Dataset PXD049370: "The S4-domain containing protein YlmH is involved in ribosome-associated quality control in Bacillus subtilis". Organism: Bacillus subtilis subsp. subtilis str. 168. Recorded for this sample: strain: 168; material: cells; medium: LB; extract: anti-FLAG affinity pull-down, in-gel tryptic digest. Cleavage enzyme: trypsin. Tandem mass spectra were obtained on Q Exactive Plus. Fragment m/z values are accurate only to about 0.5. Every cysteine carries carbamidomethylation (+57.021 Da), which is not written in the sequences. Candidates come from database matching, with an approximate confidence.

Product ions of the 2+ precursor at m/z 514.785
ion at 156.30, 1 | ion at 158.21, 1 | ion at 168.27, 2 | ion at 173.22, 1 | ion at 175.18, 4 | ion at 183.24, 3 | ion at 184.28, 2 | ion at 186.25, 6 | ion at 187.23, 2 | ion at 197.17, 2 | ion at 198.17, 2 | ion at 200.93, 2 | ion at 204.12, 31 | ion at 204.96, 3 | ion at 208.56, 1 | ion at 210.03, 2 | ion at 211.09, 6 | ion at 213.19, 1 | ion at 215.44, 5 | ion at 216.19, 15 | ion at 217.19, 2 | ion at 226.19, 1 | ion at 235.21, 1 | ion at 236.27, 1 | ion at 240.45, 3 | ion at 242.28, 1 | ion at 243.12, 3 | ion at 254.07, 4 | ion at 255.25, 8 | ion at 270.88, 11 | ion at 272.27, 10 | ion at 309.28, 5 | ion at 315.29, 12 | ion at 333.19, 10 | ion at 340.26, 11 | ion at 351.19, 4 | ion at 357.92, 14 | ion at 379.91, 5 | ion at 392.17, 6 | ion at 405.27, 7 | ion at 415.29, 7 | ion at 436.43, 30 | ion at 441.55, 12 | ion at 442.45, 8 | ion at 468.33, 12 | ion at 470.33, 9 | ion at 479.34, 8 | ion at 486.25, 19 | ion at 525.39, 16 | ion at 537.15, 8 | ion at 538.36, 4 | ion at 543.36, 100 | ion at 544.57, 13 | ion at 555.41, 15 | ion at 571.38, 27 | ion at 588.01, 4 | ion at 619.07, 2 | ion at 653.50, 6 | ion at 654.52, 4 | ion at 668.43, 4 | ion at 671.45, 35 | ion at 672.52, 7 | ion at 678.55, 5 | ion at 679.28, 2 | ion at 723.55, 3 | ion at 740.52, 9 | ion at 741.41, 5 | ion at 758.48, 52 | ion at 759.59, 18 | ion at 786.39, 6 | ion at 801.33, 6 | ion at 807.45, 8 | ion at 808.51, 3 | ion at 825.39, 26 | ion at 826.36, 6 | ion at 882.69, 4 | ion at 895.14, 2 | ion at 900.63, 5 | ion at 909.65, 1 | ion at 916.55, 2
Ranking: {"(+27.99)-EISKPIEGK": "probable"}
Modified residues: formylation on the N-terminus
Theoretical neutral mass: 1027.5550 Da
Stretches of unproven order: P5-I6, G8-K9
Labelled peaks: 204.12 -> y2, 243.12 -> a2, 272.27 -> y5++, 333.19 -> y3, 436.43 -> y8++, 468.33 -> b4-H2O, 486.25 -> b4, 525.39 -> y5-H2O, 543.36 -> y5, 668.43 -> a6, 671.45 -> y6, 672.52 -> y6 iso1, 679.28 -> b6-NH3, 740.52 -> y7-H2O, 758.48 -> y7, 759.59 -> y7 iso1, 807.45 -> b7-H2O, 825.39 -> b7, 826.36 -> b7 iso1